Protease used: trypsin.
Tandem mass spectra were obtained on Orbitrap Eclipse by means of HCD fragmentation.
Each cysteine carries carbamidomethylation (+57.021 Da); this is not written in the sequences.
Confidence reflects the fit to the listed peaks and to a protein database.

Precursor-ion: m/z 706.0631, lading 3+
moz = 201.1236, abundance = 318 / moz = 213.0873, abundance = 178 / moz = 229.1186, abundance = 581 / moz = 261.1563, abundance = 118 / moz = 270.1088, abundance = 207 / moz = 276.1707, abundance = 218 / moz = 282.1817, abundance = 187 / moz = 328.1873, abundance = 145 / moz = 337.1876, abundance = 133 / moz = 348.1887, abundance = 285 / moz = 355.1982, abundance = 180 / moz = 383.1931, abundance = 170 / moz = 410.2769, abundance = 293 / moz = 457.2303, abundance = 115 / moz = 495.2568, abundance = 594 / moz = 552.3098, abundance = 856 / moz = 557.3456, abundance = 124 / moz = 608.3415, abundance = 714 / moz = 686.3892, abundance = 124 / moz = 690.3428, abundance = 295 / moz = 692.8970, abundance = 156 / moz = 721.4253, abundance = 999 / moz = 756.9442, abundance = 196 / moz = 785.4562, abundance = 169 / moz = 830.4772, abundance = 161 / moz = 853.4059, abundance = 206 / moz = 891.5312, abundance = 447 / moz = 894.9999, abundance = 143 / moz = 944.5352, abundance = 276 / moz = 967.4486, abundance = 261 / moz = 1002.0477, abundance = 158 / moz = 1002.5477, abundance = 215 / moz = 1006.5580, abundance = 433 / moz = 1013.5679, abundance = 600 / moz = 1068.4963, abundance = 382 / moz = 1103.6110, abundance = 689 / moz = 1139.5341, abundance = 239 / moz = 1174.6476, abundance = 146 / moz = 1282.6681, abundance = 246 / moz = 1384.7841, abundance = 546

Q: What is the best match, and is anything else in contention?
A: LDVEFKPLAPDGILLFSGGK
Est. probability: 99%

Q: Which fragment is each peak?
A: y(3)+ at 261.1563; y(4)+ at 348.1887; y(5)+ at 495.2568; y(6)+ at 608.3415; y(7)+ at 721.4253; y(9)+ at 891.5312; y(10)+ at 1006.5580; y(11)+ at 1103.6110; y(11)++ at 552.3098; y(12)+ at 1174.6476; y(14)+ at 1384.7841; y(14)++ at 692.8970; y(15)++ at 756.9442; y(16)++ at 830.4772; y(17)++ at 894.9999; y(18)++ at 944.5352; y(19)++ at 1002.0477; b(2)+ at 229.1186; b(3)+ at 328.1873; b(4)+ at 457.2303; b(9)+ at 1013.5679; b(12)+ at 1282.6681; a(2)+ at 201.1236; int PD at 213.0873; int PDG at 270.1088; int FK at 276.1707; int PLA at 282.1817; int PDGI at 383.1931; int KPLA at 410.2769; y(19)++ M+1 at 1002.5477

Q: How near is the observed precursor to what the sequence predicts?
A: With a calculated m/z of 706.0611, the error comes to +2.8 ppm.

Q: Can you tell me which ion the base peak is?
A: The peak at m/z 721.4253 is the ion y(7)+, which here means the last 7 residues (LLFSGGK), charge 1+.

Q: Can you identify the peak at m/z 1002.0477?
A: The peak at m/z 1002.0477 is y(19)++: the last 19 residues (DVEFKPLAPDGILLFSGGK), charge 2+.